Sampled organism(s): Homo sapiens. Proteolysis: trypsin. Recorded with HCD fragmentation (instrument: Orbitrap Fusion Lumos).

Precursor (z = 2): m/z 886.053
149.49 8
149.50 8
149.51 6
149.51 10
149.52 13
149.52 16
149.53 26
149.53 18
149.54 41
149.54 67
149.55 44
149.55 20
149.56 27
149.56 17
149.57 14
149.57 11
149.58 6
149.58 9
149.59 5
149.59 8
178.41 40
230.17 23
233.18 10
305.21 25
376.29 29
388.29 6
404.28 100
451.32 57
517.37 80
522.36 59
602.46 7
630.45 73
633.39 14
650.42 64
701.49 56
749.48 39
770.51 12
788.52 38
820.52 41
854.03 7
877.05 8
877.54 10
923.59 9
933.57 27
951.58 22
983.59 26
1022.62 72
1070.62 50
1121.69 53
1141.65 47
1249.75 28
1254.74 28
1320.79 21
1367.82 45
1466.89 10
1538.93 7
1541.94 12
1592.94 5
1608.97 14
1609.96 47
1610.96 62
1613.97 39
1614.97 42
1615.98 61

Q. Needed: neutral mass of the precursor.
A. Take the m/z, subtract 1.00728, multiply what remains by 2, and you get 1770.091 Da.

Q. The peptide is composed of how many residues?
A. 11 amino acid residues.

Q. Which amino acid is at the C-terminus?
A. Lysine, written K.

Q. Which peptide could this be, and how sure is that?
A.
#1 (tmtpro)-VLLASYAVQAK(tmtpro)	99%

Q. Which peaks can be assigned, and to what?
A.
305.21	cleaved tag
376.29	a1
404.28	b1
451.32	y1
517.37	b2
522.36	y2
602.46	a3
630.45	b3
633.39	y3-17
650.42	y3
701.49	b4
749.48	y4
770.51	b5-18
788.52	b5
820.52	y5
877.05	precursor-18^2
877.54	precursor-17^2
923.59	a6
933.57	b6-18
951.58	b6
983.59	y6
1022.62	b7
1070.62	y7
1121.69	b8
1141.65	y8
1249.75	b9
1254.74	y9
1320.79	b10
1367.82	y10

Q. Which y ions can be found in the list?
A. y1, y2, y3, y4, y5, y6, y7, y8, y9 and y10.

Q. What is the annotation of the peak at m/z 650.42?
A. m/z 650.42: y3, the last 3 residues (QAK), charge 1+.

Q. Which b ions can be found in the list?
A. b1, b2, b3, b4, b5, b6, b7, b8, b9 and b10.